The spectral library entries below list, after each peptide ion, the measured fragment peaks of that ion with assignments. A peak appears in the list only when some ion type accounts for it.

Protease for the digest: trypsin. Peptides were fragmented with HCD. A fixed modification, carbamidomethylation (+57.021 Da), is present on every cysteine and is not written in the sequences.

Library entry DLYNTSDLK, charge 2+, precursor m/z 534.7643
(129.103, 149) <y1-H2O>;
(130.087, 54) <y1-NH3>;
(136.076, 999) <Imm-Y>;
(147.113, 139) <y1>;
(201.124, 602) <a2>;
(216.099, 23) <internal-NT>;
(229.119, 106) <b2>;
(260.197, 169) <y2>;
(278.114, 51) <internal-YN>;
(316.152, 27) <internal-SDL>;
(375.224, 23) <y3>;
(417.198, 58) <internal-TSDL>;
(418.156, 26) <internal-NTSD>;
(462.257, 44) <y4>;
(563.306, 64) <y5>;
(660.322, 48) <y6-NH3>;
(677.350, 156) <y6>;
(822.407, 45) <y7-H2O>;
(823.393, 47) <y7-NH3>;
(840.412, 222) <y7>
Match confidence: 99%

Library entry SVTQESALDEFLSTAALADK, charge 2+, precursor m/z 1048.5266
(101.071, 149) <Imm-Q>;
(120.081, 137) <Imm-F>;
(129.102, 127) <y1-H2O>;
(130.085, 127) <y1-NH3>;
(147.113, 238) <y1>;
(159.112, 296) <a2>;
(173.129, 369) <internal-VT-CO>;
(187.108, 456) <b2>;
(201.121, 134) <internal-VT>;
(230.114, 574) <internal-TQ>;
(258.109, 212) <internal-QE>;
(262.139, 189) <y2>;
(270.144, 179) <b3-H2O>;
(333.176, 416) <y3>;
(359.156, 452) <internal-TQE>;
(446.261, 285) <y4>;
(517.298, 344) <y5>;
(527.245, 176) <b5-H2O>;
(545.254, 244) <b5>;
(588.332, 222) <y6>;
(685.325, 189) <b7-H2O>;
(689.381, 222) <y7>;
(776.413, 530) <y8>;
(889.492, 404) <y9>;
(1036.559, 428) <y10>;
(1165.599, 231) <y11>;
(1280.638, 999) <y12>;
(1393.698, 751) <y13>;
(1464.740, 319) <y14>;
(1551.775, 421) <y15>
Match confidence: 99%

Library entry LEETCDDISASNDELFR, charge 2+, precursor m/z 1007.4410
(175.120, 161) <y1>;
(215.139, 193) <a2>;
(243.134, 323) <b2>;
(322.188, 81) <y2>;
(372.178, 87) <b3>;
(391.091, 86) <internal-CDD>;
(492.138, 122) <internal-TCDD>;
(564.312, 180) <y4>;
(793.382, 90) <y6>;
(863.305, 82) <b7>;
(880.416, 321) <y7>;
(951.455, 328) <y8>;
(1038.486, 999) <y9>;
(1151.574, 234) <y10>;
(1266.594, 216) <y11>;
(1381.626, 189) <y12>;
(1541.640, 153) <y13>;
(1642.702, 78) <y14>
Match confidence: 99%